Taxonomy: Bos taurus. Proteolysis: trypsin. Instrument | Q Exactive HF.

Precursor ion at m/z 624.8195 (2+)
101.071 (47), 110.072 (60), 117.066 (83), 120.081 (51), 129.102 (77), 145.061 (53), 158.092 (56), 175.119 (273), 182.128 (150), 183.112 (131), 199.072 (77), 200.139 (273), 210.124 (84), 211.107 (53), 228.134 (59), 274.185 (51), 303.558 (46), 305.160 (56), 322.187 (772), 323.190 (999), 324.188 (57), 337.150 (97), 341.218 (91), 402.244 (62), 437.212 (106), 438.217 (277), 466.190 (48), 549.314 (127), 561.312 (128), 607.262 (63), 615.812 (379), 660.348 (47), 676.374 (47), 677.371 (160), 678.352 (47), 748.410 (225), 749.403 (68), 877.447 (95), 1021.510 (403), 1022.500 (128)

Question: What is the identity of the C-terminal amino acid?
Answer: The residue is arginine (R).

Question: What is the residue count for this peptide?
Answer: Length: 11 residues.

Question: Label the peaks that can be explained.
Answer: 175.119 [y1]; 274.185 [y2]; 402.244 [y3]; 549.314 [y4]; 677.371 [y5]; 748.410 [y6]; 877.447 [y7]; 1021.510 [y9]; 228.134 [b2]; 158.092 [y1-NH3]; 660.348 [y5-NH3]; 210.124 [b2-H2O]; 211.107 [b2-NH3]; 101.071 [a1]; 200.139 [a2]; 615.812 [prec-H2O++]; 117.066 [internal GS-CO]; 145.061 [internal GS]; 120.081 [imm(F)]

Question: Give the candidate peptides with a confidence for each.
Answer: QVGSEAQFQVR
Reliability: almost certain, 99%

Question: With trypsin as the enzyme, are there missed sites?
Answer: Missed cleavages: none.

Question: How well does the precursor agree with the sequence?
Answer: The error is -1.1 ppm relative to the theoretical m/z of 624.8202.

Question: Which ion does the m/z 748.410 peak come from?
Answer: m/z 748.410 = y6; the last 6 residues (AQFQVR), charge 1+.

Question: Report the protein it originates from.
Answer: Peptide chain release factor 1-like, mitochondrial (MTRF1L, F1MCM1), residues 50 to 60.